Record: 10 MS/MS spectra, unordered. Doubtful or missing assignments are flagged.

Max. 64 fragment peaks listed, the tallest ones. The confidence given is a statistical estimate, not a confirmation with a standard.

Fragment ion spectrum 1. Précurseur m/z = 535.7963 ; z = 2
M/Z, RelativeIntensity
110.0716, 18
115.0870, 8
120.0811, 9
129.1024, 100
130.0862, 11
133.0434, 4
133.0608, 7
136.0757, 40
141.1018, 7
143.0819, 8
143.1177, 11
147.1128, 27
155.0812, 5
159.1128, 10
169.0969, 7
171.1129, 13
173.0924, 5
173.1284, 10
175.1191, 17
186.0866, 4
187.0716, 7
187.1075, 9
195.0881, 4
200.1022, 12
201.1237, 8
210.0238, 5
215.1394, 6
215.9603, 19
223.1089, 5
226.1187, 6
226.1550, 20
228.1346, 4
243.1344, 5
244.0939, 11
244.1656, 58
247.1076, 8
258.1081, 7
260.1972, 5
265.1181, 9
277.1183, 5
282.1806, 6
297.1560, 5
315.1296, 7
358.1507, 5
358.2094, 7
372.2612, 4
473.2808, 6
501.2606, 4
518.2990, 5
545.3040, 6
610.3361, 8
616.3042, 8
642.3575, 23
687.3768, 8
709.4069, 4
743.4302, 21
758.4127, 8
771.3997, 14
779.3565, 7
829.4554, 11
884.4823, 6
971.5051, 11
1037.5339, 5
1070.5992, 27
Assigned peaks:
- y1 +K, 147.1128
- y2 +P, 244.1656
- y3 +N, 358.2094
- y6 +GQV, 642.3575
- y7 +E, 771.3997
- y8 +L, 884.4823
- b2 +VS, 187.1075
- y1-H2O, 129.1024
- y1-NH3, 130.0862
- y2-H2O, 226.1550
- b2-H2O, 169.0969
- b3-H2O, 282.1806
- a2, 159.1128
- int. EGQ, 315.1296
Proposed peptide: VSLEGQVNPK
Reliability: very strong, 99%
Modifications: none | Formula: C46H79N13O16

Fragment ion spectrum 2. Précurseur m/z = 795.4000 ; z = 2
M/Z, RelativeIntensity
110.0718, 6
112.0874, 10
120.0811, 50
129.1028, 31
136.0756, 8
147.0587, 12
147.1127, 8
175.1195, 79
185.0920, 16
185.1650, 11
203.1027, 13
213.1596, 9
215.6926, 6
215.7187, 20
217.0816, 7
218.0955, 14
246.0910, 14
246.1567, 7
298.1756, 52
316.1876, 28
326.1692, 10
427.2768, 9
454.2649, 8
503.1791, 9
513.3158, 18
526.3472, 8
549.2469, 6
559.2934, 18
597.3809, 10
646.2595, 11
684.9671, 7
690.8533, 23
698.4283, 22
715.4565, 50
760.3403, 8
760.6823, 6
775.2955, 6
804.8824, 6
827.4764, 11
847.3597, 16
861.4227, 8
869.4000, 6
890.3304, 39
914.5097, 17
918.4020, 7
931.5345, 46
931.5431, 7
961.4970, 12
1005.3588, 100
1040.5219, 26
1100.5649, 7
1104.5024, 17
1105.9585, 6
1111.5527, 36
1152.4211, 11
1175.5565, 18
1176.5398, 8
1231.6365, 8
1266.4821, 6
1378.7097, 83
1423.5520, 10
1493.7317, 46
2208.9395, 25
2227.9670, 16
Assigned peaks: no ion series assigned
Proposed peptide: none found

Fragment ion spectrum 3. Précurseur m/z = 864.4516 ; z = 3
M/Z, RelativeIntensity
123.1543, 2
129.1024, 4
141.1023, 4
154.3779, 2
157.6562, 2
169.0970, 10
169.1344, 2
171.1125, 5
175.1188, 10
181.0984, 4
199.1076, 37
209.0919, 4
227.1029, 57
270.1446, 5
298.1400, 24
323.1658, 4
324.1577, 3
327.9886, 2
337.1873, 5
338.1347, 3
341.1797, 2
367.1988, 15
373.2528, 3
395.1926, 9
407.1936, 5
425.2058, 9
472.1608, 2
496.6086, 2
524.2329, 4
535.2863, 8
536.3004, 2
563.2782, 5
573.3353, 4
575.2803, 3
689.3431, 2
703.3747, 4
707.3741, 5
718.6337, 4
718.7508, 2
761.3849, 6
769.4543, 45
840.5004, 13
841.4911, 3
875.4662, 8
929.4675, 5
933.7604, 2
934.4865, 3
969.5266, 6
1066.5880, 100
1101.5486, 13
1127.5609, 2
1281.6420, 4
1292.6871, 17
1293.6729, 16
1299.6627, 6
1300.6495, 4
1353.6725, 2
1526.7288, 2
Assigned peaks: no ion series assigned
Proposed peptide: unknown

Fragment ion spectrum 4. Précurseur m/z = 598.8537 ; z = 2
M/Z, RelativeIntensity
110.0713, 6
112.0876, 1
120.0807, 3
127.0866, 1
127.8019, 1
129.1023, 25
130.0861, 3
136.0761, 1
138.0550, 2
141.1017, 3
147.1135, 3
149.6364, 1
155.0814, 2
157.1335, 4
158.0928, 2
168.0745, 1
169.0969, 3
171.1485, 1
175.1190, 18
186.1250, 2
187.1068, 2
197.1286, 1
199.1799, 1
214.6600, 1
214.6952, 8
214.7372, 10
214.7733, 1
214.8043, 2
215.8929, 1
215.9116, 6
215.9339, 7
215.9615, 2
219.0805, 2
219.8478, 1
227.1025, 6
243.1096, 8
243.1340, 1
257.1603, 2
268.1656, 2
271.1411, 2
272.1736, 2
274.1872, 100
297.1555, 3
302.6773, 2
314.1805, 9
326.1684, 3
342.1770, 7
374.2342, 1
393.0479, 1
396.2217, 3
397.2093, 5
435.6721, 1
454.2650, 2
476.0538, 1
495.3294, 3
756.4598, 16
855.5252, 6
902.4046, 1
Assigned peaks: no ion series assigned
Proposed peptide: no confident match

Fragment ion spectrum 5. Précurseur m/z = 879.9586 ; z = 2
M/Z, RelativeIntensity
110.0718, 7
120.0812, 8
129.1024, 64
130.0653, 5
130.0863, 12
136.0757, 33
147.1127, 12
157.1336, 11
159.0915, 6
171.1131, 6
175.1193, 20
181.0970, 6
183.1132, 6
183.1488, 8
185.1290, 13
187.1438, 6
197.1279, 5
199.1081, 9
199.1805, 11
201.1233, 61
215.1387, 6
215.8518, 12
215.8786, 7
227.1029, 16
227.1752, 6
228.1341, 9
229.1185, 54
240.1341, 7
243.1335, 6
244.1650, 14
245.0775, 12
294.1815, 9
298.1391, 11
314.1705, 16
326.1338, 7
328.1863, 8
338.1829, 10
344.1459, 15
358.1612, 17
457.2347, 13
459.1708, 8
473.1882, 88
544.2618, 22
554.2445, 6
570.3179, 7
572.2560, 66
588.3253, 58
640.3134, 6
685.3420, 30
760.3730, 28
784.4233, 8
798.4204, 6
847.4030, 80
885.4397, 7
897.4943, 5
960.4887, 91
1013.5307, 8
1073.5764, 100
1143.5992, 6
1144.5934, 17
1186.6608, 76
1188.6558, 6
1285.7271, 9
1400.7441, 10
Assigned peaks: no ion series assigned
Proposed peptide: no reliable match

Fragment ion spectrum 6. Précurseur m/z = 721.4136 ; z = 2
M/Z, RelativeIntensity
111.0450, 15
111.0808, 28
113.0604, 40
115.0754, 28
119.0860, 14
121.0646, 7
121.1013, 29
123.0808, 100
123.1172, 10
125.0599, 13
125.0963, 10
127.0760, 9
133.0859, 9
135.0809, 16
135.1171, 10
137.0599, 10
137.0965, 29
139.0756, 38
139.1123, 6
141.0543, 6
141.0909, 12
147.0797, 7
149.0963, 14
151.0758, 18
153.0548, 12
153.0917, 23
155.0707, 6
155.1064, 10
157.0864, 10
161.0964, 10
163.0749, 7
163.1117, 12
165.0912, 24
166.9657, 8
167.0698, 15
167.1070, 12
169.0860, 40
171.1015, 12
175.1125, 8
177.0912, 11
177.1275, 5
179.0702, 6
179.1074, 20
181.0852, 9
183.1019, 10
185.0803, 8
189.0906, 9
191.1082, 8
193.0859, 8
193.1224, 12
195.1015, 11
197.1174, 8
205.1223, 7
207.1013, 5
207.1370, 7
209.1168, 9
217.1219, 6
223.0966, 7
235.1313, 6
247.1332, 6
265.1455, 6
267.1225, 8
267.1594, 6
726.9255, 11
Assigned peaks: no ion series assigned
Proposed peptide: no confident match

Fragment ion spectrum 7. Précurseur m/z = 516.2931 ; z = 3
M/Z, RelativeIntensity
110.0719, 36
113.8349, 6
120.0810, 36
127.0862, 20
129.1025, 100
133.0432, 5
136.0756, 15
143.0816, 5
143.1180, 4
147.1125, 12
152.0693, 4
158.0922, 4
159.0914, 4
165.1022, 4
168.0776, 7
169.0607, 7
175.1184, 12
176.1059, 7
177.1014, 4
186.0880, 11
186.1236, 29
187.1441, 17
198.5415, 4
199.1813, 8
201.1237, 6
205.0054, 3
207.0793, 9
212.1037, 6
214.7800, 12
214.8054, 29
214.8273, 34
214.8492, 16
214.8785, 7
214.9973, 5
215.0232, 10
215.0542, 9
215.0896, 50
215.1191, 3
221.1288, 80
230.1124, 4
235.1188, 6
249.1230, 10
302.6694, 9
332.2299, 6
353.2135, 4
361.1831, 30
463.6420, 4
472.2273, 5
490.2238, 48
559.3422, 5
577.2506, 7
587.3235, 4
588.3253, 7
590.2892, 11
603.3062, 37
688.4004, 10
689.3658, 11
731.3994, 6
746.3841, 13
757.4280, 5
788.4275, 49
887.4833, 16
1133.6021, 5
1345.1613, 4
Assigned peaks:
- y1 +K, 147.1125
- y3 +GK, 332.2299
- y6 +ENI, 688.4004
- y11, 1133.6021
- b2^2 +KW, 158.0922
- b5 +VSS, 588.3253
- b6 +T, 689.3658
- b7 +G, 746.3841
- y1-H2O, 129.1025
- immonium W, 159.0914
Proposed peptide: KWVSSTGIENIGKK
Reliability: moderate, 65%

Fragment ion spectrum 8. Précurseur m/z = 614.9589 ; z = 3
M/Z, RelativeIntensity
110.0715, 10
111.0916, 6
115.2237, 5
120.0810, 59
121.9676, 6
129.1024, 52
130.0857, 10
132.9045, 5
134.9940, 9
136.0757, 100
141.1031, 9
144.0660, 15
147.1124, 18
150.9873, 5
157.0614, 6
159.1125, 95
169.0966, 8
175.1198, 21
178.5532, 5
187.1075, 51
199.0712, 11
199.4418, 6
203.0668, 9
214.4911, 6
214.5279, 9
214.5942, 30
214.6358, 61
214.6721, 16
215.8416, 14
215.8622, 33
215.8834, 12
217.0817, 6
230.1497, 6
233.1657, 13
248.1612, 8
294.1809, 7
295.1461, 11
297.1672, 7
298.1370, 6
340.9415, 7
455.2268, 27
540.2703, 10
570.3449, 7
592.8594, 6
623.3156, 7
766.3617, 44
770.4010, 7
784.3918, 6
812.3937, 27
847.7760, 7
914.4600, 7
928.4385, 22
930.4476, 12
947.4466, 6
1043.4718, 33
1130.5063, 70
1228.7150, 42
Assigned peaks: no ion series assigned
Proposed peptide: no reliable match

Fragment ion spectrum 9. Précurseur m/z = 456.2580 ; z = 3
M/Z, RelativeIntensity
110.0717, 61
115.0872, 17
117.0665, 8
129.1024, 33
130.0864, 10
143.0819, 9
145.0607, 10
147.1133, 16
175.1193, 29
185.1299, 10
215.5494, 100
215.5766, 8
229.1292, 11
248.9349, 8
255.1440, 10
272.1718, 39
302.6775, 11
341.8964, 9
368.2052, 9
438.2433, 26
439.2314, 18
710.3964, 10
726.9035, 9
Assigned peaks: no ion series assigned
Proposed peptide: unknown

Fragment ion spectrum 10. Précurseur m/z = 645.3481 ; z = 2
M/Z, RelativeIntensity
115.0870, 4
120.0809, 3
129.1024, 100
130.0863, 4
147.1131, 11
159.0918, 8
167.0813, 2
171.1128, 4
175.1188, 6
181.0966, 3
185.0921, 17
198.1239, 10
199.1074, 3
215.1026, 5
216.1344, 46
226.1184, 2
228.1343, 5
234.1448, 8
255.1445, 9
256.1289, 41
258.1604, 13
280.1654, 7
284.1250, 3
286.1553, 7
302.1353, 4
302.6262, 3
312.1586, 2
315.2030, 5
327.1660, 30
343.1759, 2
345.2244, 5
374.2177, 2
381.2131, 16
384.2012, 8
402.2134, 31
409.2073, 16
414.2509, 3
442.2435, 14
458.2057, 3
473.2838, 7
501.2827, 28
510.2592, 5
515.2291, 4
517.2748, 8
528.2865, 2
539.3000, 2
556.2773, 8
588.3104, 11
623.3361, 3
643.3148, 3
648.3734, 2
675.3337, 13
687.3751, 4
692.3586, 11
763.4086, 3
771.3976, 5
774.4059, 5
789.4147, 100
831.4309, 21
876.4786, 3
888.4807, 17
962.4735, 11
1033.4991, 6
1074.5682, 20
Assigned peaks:
- y1 +R, 175.1188
- y4 +APA, 414.2509
- y5 +S, 501.2827
- y6 +S, 588.3104
- y7 +S, 675.3337
- y11, 1074.5682
- b2 +KS, 216.1344
- b8, 789.4147
- b2-H2O, 198.1239
- b2-NH3, 199.1074
- b7-NH3^2, 343.1759
- b8-H2O, 771.3976
- int. SAP, 256.1289
- int. SAPA, 327.1660
Proposed peptide: KSKPSSSSSAPAR
Reliability: weak, 40%

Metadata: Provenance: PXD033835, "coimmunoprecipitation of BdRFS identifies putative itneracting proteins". This one is from Brachypodium distachyon. The study looks for proteins that interact with the Brachypodium distachyon Regulator of Stress and Flowering protein (BdRFS) in healthy leaf tissue. An N-terminally His-SUMO-tagged BdRFS, truncated by its first 45 residues to make it soluble, was used as bait for co-immunoprecipitation, and the eluted proteins were identified by LC-MS/MS. Digest: trypsin. What were the spectra measured on? Q Exactive HF. The peak lists were processed by MaxQuant, which moves fragments of known charge to their 1+ m/z.